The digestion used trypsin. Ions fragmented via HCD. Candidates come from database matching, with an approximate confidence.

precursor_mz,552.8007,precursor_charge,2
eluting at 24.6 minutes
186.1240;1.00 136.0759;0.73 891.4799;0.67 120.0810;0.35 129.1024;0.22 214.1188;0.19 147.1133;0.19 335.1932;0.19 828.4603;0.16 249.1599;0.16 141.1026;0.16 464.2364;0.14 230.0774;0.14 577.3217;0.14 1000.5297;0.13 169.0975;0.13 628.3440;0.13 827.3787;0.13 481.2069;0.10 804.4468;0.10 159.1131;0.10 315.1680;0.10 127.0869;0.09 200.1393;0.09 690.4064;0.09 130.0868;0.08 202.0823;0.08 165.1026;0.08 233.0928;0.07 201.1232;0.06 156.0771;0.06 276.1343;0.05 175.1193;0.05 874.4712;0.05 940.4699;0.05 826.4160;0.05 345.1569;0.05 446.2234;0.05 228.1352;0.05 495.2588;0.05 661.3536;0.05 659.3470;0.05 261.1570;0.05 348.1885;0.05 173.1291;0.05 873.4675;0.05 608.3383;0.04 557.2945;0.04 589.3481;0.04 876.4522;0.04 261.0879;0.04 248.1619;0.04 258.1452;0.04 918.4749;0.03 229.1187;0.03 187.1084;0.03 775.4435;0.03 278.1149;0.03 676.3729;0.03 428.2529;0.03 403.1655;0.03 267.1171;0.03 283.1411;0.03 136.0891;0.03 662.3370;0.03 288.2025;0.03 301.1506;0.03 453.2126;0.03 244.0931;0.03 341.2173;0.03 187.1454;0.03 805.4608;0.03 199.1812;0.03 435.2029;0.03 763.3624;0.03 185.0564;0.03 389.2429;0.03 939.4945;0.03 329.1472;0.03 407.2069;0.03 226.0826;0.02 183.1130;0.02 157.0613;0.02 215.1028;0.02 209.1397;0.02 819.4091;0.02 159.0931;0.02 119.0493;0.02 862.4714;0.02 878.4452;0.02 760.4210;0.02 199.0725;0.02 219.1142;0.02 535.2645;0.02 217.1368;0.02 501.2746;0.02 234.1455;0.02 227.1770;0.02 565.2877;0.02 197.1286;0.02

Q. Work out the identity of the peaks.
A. y1-H2O = 129.1024, y1-NH3 = 130.0868, y1 = 147.1133, a2 = 186.1240, b2 = 214.1188, y2 = 248.1619, b3-H2O = 283.1411, b3 = 301.1506, internal SNL = 315.1680, y3 = 335.1932, internal NLL = 341.2173, internal SNLL = 428.2529, y4-H2O = 446.2234, y4 = 464.2364, y5 = 577.3217, y6 = 690.4064, y7 = 804.4468, y8-H2O = 873.4675, y8 = 891.4799, b9-H2O = 940.4699

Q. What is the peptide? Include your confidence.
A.
1) NVSNLLESTK - 0.99

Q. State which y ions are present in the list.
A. y1, y2, y3, y4, y5, y6, y7 and y8.

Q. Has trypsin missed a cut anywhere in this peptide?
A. It has none.

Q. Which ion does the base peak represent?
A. At m/z 186.1240: a2, corresponding to the first 2 residues (NV), charge 1+, minus CO.

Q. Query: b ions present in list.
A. b2 and b3.